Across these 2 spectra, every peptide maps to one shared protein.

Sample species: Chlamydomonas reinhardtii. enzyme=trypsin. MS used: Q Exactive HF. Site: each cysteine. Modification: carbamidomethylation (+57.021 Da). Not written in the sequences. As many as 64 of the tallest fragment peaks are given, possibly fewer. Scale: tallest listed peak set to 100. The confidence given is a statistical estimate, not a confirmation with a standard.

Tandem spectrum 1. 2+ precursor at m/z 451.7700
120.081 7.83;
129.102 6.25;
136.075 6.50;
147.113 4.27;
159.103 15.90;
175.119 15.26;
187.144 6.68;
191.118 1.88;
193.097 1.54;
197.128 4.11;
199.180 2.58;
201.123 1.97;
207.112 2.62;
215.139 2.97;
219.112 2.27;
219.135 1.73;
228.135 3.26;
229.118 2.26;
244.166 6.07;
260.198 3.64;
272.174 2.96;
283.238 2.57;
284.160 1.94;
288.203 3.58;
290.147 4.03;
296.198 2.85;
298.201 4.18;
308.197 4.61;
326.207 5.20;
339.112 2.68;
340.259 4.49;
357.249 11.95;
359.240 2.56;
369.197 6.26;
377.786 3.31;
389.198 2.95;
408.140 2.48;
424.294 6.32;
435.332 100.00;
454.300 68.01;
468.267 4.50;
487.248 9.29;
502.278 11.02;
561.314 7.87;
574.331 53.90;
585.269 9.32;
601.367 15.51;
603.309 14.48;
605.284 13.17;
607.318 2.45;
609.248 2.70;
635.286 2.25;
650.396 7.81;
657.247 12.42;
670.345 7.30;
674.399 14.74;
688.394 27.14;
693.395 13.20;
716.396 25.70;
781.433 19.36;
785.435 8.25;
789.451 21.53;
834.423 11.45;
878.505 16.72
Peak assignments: 147.113 (y1) | 260.198 (y2) | 357.249 (y3) | 454.300 (y4) | 601.367 (y5) | 688.394 (y6) | 789.451 (y7) | 215.139 (b2) | 129.102 (y1-H2O) | 197.128 (b2-H2O) | 284.160 (b3-H2O) | 187.144 (a2) | 308.197 (internal PPL) | 120.081 (F immonium)
Proposed sequence: LTSFPPLK 99%

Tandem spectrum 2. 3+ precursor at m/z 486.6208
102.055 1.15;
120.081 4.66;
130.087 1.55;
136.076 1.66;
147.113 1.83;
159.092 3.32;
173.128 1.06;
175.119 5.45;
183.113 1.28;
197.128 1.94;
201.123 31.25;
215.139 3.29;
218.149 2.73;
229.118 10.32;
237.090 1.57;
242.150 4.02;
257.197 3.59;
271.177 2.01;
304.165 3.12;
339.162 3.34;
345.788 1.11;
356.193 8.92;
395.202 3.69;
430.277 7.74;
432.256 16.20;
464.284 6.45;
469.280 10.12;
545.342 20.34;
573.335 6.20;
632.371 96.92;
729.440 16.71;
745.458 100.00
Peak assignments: 147.113 (y1) | 218.149 (y2) | 464.284 (y4) | 242.150 (b2) | 356.193 (b3) | 469.280 (b4) | 130.087 (y1-NH3) | 201.123 (y2-NH3) | 339.162 (b3-NH3) | 120.081 (F immonium)
Proposed sequence: LQNLLQQGVFVAK 99%
Probable co-eluting peptide: DILSLGSLR, charge 2, m/z 487.29; its peaks: 175.119 (y1) | 229.118 (b2) | 432.256 (y4) | 545.342 (y5) | 632.371 (y6) | 745.458 (y7)

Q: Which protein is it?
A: PB1 domain-containing protein (CHLRE_10g430501v5, A0A2K3D9U2).

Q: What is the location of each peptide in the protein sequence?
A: LQNLLQQGVFVAK (188-200), LTSFPPLK (280-287).

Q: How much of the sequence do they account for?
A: Covered: 21 of 690 residues = 3%.